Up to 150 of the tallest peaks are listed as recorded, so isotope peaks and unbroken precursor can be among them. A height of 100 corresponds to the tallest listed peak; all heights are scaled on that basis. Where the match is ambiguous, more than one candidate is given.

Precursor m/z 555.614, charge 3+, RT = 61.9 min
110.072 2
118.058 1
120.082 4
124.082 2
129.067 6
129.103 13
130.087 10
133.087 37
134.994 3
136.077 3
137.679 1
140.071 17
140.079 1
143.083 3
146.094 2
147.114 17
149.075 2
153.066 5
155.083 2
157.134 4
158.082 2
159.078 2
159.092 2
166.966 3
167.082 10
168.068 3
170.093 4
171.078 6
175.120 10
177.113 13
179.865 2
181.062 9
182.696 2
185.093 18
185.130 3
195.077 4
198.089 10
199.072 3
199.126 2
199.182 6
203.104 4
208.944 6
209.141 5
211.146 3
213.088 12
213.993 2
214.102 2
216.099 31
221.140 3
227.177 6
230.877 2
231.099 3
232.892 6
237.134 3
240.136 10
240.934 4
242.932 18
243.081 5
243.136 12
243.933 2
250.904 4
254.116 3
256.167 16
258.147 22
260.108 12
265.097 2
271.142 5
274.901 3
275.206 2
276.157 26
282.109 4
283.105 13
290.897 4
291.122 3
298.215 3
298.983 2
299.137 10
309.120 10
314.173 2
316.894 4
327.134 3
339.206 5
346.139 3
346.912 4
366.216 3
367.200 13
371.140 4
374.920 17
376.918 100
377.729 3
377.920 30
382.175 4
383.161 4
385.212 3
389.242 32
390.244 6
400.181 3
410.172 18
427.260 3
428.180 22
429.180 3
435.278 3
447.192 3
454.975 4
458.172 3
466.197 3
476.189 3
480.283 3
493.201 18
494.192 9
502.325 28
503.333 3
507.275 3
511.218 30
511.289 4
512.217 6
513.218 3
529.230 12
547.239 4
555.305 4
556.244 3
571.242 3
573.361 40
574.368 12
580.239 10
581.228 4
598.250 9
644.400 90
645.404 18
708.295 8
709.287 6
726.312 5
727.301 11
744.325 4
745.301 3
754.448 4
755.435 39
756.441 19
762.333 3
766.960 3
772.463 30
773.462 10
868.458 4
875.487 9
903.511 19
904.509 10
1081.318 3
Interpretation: ETNTTSQMQAALLEK
Estimated probability: 99%
Modified residues: none; Elemental formula: C68H117N19O27S; Calculated monoisotopic mass: 1663.8087 Da; Share of listed intensity explained: 41%; Bond coverage: 10 of 14; Protein: EMILIN-1 (EMILIN1, Q9Y6C2); Precursor neutral mass: 1663.820 Da; Residues the ladder does not order: E1-T2, N3-T5, S6-Q7
Ion assignments:
129.103  y1-H2O
130.087  y1-NH3
147.114  y1
203.104  a2
213.088  b2-H2O
231.099  b2
256.167  internal-AAL
258.147  y2-H2O
271.142  internal-QAA
276.157  y2
298.215  internal-ALL
327.134  b3-H2O
377.729  y7-H2O 2+
389.242  y3
390.244  y3 isotope
427.260  internal-ALLE
428.180  b4-H2O
429.180  b4-H2O isotope
502.325  y4
503.333  y4 isotope
507.275  y9-H2O 2+
529.230  b5-H2O
547.239  b5
573.361  y5
574.368  y5 isotope
644.400  y6
645.404  y6 isotope
744.325  b7-H2O
745.301  b7-NH3
754.448  y7-H2O
755.435  y7-NH3
756.441  y7-NH3 isotope
762.333  b7
772.463  y7
773.462  y7 isotope
903.511  y8
904.509  y8 isotope

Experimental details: The sample was prepared from Homo sapiens. Enzyme used for proteolysis: trypsin. The data were collected using HCD fragmentation.